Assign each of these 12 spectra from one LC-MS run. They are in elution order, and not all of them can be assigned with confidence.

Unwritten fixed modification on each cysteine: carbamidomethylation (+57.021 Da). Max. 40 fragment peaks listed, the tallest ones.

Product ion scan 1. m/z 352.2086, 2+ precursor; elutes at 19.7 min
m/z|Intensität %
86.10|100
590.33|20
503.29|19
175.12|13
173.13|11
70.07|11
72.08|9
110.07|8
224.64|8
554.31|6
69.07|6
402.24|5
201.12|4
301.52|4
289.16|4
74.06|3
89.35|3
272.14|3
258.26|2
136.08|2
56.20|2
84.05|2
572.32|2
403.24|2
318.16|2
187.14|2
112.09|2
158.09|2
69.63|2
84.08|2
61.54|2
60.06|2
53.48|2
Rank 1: LSTVAGR (0.75)
Precursor neutral mass: 702.403 Da
Fragment ions: 175.12 y1 +R, 402.24 y4 +VAG, 503.29 y5 +T, 590.33 y6 +S, 201.12 b2 +LS, 158.09 y1-NH3, 572.32 y6-H2O, 173.13 a2, 72.08 Imm-V, 74.06 Imm-T, 86.10 Imm-L/I, 112.09 Imm-R-NH3

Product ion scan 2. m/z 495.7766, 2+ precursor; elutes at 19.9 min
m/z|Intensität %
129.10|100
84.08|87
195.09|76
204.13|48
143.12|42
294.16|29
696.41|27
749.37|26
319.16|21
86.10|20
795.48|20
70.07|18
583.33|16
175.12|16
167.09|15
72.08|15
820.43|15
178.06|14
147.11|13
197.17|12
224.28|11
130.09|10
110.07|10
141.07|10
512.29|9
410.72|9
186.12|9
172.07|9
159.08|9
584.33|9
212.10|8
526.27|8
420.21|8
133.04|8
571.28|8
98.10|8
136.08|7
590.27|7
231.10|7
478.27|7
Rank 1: KGQGVGGM(+15.99)LK (0.55)
Precursor neutral mass: 989.539 Da
Fragment ions: 147.11 y1 +K, 186.12 b2 +KG, 584.33 b7, 129.10 y1-H2O, 130.09 y1-NH3, 72.08 Imm-V, 84.08 Imm-K-NH3, 86.10 Imm-L/I

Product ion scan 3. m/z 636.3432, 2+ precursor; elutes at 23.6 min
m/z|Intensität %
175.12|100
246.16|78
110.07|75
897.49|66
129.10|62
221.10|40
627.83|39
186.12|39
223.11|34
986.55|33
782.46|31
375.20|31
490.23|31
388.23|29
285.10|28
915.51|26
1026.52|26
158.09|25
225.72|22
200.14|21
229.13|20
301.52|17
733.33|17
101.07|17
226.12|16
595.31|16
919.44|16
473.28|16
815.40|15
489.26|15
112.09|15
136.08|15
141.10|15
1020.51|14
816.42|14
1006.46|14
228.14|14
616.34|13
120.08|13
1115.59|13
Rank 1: RLVQAVDDEAR (0.65)
Precursor neutral mass: 1270.672 Da
Fragment ions: 175.12 y1 +R, 246.16 y2 +A, 375.20 y3 +E, 490.23 y4 +D, 1115.59 y10, 782.46 b7, 897.49 b8 +D, 1026.52 b9 +E, 158.09 y1-NH3, 229.13 y2-NH3, 627.83 prec-NH3 2+, 200.14 VQ-CO internal, 228.14 VQ internal, 101.07 Imm-Q, 112.09 Imm-R-NH3

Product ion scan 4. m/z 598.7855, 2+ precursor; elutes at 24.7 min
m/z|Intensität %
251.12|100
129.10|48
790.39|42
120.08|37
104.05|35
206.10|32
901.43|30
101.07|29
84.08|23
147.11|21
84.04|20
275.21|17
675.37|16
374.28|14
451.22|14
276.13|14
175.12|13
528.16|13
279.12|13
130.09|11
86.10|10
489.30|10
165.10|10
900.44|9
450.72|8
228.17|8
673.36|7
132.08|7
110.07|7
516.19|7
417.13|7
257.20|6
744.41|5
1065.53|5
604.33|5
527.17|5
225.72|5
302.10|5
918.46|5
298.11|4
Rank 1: none found
Precursor neutral mass: 1195.556 Da

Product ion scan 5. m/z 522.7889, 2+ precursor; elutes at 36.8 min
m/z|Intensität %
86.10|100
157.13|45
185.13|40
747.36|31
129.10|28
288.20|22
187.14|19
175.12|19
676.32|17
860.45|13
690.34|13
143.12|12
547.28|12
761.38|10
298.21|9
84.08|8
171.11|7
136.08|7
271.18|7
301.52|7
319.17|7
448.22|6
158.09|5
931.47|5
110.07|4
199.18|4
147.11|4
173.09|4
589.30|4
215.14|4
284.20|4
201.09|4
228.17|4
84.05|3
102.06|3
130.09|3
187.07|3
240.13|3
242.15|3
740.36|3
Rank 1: ALLAEVESGR (0.98)
Modifications: none | Precursor mass error: +2.0 ppm | Precursor neutral mass: 1043.563 Da | Residues the ladder does not order: A1-L2, S8-G9
Fragment ions: 175.12 y1 +R, 319.17 y3 +SG, 448.22 y4 +E, 547.28 y5 +V, 676.32 y6 +E, 747.36 y7 +A, 860.45 y8 +L, 185.13 b2 +AL, 298.21 b3 +L, 158.09 y1-NH3, 157.13 a2, 173.09 AE-CO internal, 201.09 AE internal, 84.05 Imm-E-H2O, 86.10 Imm-L/I, 102.06 Imm-E
Likely co-fragmented peptide: IGLATADDIR/2 at m/z 522.79, with 171.11 b2, 284.20 b3, 288.20 y2, 589.30 y5, 690.34 y6, 761.38 y7

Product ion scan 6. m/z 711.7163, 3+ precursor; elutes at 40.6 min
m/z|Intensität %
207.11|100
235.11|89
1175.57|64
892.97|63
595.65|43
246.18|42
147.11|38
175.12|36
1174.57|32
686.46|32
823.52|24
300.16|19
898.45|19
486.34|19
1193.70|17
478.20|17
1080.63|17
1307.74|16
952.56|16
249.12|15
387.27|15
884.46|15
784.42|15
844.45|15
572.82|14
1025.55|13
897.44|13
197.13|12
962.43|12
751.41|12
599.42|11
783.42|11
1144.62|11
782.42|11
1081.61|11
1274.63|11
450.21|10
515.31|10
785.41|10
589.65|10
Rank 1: not identified
Precursor neutral mass: 2132.127 Da

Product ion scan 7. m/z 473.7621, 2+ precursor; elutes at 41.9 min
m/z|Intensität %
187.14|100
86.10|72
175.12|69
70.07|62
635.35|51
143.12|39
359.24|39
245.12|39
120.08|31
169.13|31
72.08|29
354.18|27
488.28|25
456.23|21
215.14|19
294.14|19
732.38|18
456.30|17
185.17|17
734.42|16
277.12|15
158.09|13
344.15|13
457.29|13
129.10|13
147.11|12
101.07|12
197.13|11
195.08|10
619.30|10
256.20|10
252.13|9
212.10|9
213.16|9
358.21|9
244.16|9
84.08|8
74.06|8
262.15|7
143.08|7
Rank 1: NPVFEALR isolated at M+1 (0.85)
Modifications: none | Precursor neutral mass: 945.510 Da (M+1 peak) | Residues the ladder does not order: N1-P2, A6-L7
Fragment ions: 175.12 y1 +R, 359.24 y3 +AL, 488.28 y4 +E, 635.35 y5 +F, 734.42 y6 +V, 212.10 b2 +NP, 158.09 y1-NH3, 195.08 b2-NH3, 294.14 b3-NH3, 169.13 PV-CO internal, 197.13 PV internal, 277.12 FE internal, 70.07 Imm-P, 72.08 Imm-V, 86.10 Imm-L/I, 120.08 Imm-F

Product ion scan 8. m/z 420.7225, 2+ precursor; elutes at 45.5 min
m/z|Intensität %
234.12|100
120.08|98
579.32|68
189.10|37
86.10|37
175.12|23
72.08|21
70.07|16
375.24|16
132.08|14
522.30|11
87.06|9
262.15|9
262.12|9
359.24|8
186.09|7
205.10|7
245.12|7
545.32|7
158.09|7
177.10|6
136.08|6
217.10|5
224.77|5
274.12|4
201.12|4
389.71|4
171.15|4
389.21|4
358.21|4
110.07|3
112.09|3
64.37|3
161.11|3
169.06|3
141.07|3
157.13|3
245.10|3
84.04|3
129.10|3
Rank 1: unidentified
Precursor neutral mass: 839.430 Da

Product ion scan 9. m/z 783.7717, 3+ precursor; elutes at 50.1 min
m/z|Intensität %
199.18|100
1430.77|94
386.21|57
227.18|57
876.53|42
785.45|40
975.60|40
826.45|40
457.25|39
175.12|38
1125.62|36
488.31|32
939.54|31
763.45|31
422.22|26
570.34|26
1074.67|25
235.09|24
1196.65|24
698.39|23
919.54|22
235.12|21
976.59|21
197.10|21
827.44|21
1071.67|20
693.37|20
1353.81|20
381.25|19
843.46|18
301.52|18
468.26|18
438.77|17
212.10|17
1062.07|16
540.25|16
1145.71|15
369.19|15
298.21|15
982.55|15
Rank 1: unknown
Precursor neutral mass: 2348.293 Da

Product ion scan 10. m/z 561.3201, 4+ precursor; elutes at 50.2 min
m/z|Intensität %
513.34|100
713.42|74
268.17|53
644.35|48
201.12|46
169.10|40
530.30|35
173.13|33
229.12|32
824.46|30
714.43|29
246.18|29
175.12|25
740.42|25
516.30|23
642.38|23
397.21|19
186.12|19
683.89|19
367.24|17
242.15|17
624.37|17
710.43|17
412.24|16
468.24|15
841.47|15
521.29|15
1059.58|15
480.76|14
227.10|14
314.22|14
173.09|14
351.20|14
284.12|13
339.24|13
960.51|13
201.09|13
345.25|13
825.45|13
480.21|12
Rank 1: unknown
Precursor neutral mass: 2241.251 Da

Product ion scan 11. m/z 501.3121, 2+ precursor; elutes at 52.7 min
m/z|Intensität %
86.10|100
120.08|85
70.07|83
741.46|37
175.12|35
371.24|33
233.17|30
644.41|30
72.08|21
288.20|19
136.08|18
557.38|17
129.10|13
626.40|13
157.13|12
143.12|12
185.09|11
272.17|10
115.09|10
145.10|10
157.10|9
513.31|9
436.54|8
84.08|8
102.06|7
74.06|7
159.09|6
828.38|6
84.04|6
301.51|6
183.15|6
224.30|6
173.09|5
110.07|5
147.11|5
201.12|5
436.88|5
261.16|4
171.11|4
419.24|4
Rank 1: LFPSGLVIR (0.80)
Precursor neutral mass: 1000.610 Da
Fragment ions: 175.12 y1 +R, 288.20 y2 +I, 557.38 y5 +GLV, 644.41 y6 +S, 741.46 y7 +P, 371.24 y7 2+, 261.16 b2 +LF, 626.40 y6-H2O, 233.17 a2, 143.12 GL-CO internal, 157.10 PS-CO internal, 171.11 GL internal, 185.09 PS internal, 70.07 Imm-P, 72.08 Imm-V, 86.10 Imm-L/I, 120.08 Imm-F

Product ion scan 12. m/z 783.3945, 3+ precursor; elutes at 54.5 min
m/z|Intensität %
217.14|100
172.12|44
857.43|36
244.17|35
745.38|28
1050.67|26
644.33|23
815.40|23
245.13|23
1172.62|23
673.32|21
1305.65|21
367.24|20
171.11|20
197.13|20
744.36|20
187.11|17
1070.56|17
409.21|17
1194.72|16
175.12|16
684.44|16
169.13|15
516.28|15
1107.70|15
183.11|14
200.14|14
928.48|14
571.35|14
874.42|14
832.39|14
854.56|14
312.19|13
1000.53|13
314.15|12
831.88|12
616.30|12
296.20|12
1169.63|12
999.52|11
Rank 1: unknown
Precursor neutral mass: 2347.162 Da

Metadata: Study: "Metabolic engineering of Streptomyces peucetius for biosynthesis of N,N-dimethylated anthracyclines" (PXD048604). Organism: Streptomyces peucetius subsp. caesius. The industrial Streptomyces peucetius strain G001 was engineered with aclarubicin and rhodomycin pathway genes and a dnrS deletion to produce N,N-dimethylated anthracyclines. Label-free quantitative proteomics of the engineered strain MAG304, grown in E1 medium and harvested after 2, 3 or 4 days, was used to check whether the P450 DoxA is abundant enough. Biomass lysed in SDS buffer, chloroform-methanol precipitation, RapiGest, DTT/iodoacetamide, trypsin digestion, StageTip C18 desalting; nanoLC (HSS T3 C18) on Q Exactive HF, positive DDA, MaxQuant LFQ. The proteins underwent trypsin digestion. The measurements used Q Exactive HF as the mass spectrometer and HCD for fragmentation.